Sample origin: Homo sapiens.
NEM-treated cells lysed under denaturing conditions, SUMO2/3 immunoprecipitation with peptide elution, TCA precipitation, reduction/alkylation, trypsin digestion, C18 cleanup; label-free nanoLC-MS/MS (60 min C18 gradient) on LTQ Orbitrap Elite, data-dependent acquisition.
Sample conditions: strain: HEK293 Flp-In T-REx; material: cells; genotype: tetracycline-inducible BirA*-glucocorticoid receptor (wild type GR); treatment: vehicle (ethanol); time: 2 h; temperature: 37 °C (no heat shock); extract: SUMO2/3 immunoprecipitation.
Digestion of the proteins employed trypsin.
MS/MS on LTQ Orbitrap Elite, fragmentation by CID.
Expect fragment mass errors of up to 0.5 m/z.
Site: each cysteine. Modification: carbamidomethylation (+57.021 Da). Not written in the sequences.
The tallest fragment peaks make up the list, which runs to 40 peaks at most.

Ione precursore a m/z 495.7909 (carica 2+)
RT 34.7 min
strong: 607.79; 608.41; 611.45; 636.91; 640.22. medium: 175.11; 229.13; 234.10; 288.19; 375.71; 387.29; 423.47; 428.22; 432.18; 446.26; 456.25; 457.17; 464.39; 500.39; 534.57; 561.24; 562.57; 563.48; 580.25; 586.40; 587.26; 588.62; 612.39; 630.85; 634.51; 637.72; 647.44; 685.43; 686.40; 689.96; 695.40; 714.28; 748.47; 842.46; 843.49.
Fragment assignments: 175.11: y1 +R | 288.19: y2 +L | 387.29: y3 +V | 500.39: y4 +L | 647.44: y5 +F | 748.47: y6 +T | 586.40: b5-18 | 587.26: b5-17 | 685.43: b6-18
Proposed sequence: QNTFLVLR
Certainty: 90%
Chemical formula: C45H75N13O12; Theoretical neutral mass: 989.5658 Da; Intensity explained: 14%; Bond coverage: 6 of 7; Order taken from the database: Q1-N2